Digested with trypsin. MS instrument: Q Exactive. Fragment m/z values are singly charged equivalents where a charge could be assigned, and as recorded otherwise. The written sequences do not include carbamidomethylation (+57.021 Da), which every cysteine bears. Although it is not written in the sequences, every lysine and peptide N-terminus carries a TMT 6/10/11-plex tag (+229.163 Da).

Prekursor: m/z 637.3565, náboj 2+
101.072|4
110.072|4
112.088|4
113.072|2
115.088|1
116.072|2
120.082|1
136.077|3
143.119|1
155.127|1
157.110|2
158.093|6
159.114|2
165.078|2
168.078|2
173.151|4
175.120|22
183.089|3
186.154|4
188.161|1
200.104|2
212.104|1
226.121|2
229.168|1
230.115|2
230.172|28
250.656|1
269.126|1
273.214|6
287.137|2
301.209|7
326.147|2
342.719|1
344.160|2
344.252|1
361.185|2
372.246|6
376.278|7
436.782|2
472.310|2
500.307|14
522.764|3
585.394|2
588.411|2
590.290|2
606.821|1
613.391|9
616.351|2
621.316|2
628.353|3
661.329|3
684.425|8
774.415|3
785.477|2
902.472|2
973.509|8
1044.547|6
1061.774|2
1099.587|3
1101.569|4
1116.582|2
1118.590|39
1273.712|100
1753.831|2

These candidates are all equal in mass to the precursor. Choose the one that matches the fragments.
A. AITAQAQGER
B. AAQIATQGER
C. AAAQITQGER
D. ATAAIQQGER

B, i.e. AAQIATQGER. Looking at matched b and y ions, we get 6 for A, 13 for B, 10 for C and 6 for D.

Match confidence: 99%
Peak labels: precursor at 1273.712, tag ion at 230.172, y1 at 175.120, b3 at 500.307, b4 at 613.391, y9 at 973.509, b5 at 684.425, b1 at 301.209, a1 at 273.214, y1-NH3 at 158.093, b2 at 372.246, immonium R-NH3 at 112.088, immonium Q at 101.072, y6 at 661.329, y7 at 774.415, precursor-H2O 2+ at 628.353, y8 at 902.472, y3-NH3 at 344.160, a4 at 585.394, b6 at 785.477, y3 at 361.185, y2-NH3 at 287.137, y5 at 590.290, y1-H2O at 157.110, a3 at 472.310, a2 at 344.252